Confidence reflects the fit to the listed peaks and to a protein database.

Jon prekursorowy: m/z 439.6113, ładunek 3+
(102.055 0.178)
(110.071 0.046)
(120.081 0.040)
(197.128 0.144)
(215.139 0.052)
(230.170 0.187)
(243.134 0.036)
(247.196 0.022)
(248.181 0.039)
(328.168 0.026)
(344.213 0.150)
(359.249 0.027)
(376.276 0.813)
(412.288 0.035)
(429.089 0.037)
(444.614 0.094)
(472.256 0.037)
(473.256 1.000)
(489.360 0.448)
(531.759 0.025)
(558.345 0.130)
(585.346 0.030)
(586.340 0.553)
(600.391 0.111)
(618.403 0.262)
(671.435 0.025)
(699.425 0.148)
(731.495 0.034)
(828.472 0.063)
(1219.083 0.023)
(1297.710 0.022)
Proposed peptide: [TMT6plex]-NELLEIK[TMT6plex]
How sure: uncertain, 50%
Alternative assignments: [TMT6plex]-NEILELK[TMT6plex] (uncertain, 50%)
These differ only by I and L, which have the same mass.
Precursor neutral mass: 1315.812 Da
Ions assigned (first sequence):
102.055 imm. E
215.139 int EL-CO
230.170 intact tag
243.134 int EL
344.213 b1
359.249 y1-NH3
376.276 y1
473.256 b2
489.360 y2
558.345 a3
586.340 b3
600.391 y3-H2O
618.403 y3
699.425 b4
828.472 b5

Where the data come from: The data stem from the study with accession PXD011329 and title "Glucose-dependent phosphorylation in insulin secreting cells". Sample from Rattus norvegicus. The study asks how glucose stimulation changes protein phosphorylation and kinase activity over time in insulin-secreting rat beta-cells. INS-1E cells were exposed to high glucose (16.7 mM) or kept at low glucose (2.5 mM) for 5, 30 and 60 min. Samples were TMT10plex-multiplexed, so each run holds several conditions, and both phospho-enriched and non-enriched fractions were analysed. RIPA lysis, TCEP reduction, iodoacetamide alkylation, methanol/chloroform precipitation, trypsin/LysC digestion, TMT10plex labelling and pooling, TiO2 phosphopeptide enrichment; nano RP-LC MS/MS on an LTQ Orbitrap Elite with C18 PepMap columns. The sample: strain: INS-1E; material: cell lysate; medium: Krebs-Ringer bicarbonate HEPES buffer; multiplexed conditions: high glucose 16.7 mM and low glucose 2.5 mM at 5, 30 and 60 min. Digestion: trypsin. Mass spectrometer used: LTQ Orbitrap Elite.